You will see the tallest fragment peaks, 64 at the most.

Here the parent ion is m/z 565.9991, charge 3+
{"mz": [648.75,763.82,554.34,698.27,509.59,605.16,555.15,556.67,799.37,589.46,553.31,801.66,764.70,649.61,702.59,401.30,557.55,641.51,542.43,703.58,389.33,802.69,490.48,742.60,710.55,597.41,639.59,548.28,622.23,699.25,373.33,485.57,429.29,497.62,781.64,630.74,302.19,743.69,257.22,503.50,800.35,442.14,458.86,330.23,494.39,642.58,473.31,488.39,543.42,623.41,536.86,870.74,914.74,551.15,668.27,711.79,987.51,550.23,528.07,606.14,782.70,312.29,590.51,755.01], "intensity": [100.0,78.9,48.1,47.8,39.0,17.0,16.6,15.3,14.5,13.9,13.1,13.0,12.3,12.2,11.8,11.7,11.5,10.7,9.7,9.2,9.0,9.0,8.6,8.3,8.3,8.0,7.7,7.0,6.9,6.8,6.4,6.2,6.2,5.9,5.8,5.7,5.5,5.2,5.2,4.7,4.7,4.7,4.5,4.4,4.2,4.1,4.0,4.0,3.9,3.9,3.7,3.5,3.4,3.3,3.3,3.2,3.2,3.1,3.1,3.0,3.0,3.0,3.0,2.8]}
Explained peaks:
373.33 y3 +LLK
554.34 y11 2+
605.16 y12 2+ +T
648.75 y13 2+ +S
698.27 y14 2+ +V
763.82 y15 2+ +M
509.59 y15 3+
799.37 y16 2+ +A
302.19 b3 +VAM
401.30 b4 +V
488.39 b5 +S
589.46 b6 +T
590.51 b6 isotope
Best hit: VAMVSTPKPGAGQVLLK (99%)
Precursor error: +0.1 ppm
Share of listed intensity explained: 53%
Backbone bonds with an ion: 7 of 16
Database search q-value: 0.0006

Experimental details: The sample material stems from Selaginella moellendorffii. Sample conditions: run type: fraction series; material: green tissue; extract: native protein extract, size exclusion chromatography; fraction: SEC fraction 23. Digest: trypsin. Data were collected on Orbitrap Fusion Lumos. Fragment m/z values are accurate only to about 0.5.